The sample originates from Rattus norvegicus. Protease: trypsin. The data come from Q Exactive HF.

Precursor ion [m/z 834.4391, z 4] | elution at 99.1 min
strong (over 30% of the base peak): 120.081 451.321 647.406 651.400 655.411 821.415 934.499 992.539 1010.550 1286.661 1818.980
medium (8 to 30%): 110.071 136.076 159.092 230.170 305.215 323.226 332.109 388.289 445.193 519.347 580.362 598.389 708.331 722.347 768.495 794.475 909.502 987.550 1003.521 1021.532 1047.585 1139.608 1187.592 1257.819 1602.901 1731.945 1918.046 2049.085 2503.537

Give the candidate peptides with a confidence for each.
[+304.2071]-TLQFDTFEMVSEDDDGK[+304.2071]LGFK[+304.2071] (prob. 99%)

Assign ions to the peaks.
Imm-F: 120.081
whole tag: 305.215
internal SED: 332.109
y1: 451.321
b2: 519.347
y2: 598.389
b3: 647.406
y3: 655.411
y4: 768.495
b4: 794.475
b5: 909.502
b6-H2O: 992.539
b6: 1010.550
b7-H2O: 1139.608
y6: 1257.819
b8: 1286.661
y9: 1602.901
y10: 1731.945
y11: 1818.980
y12: 1918.046
y13: 2049.085

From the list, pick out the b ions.
b2, b3, b4, b5, b6 and b8.

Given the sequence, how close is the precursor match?
Computed m/z 834.4388, giving +0.4 ppm error.

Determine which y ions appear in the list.
y1, y2, y3, y4, y6, y9, y10, y11, y12 and y13.